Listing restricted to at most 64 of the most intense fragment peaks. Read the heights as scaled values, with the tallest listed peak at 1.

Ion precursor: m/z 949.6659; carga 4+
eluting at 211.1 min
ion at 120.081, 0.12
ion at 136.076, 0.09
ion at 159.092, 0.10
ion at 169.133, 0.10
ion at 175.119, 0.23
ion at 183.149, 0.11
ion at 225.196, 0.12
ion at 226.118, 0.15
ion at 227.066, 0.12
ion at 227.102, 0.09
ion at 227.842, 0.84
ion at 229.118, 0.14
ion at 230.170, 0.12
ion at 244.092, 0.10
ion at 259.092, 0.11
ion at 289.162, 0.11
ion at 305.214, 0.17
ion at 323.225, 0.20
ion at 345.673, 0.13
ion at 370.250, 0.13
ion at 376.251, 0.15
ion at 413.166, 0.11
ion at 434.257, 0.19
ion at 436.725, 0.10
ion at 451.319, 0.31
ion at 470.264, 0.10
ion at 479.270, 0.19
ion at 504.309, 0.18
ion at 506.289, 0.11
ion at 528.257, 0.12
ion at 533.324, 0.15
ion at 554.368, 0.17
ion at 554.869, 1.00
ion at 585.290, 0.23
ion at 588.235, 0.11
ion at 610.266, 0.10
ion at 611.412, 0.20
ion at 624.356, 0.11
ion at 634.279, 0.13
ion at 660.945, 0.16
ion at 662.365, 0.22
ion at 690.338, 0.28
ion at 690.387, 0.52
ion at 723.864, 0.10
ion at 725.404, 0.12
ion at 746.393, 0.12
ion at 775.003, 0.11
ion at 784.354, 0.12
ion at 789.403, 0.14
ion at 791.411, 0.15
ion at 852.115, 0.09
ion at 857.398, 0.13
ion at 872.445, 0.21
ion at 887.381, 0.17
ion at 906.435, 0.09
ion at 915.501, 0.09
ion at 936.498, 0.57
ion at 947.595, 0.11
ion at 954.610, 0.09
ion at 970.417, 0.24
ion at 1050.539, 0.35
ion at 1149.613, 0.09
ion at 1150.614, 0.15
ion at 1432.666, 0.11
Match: [TMTpro]-SNS[Phospho]DVT[Phospho]IS[Phospho]DIDAEDVLDQNAVNPNTGAALHR
Posterior probability: 85%
Close rivals: [TMTpro]-S[Phospho]NSDVT[Phospho]IS[Phospho]DIDAEDVLDQNAVNPNTGAALHR, probability 5%
Modified residues: a TMTpro tag on the N-terminus, phosphorylation on S3, phosphorylation on T6 and phosphorylation on S8; Calculated mass: 3794.6399 Da; Precursor mass error: -1.4 ppm; Share of listed intensity explained: 21%; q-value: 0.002; From protein: Signal-induced proliferation-associated 1-like protein 2 (SIPA1L2, Q9P2F8); Organism: Homo sapiens; Precursor neutral mass: 3794.634 Da
Fragment matches, assuming the first: y1 = 175.119, cleaved tag = 305.214, y4-NH3 = 479.270, b2 = 506.289, y6 = 624.356, b4-H3PO4 = 690.338, y7 = 725.404, b5 = 887.381, y9 = 936.498, y10 = 1050.539, y11 = 1149.613

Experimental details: The sample derives from Homo sapiens. Recorded for this sample: method: TMTpro 18-plex, Orbitrap HCD MS2. The digest was prepared with trypsin. Fragmented using HCD.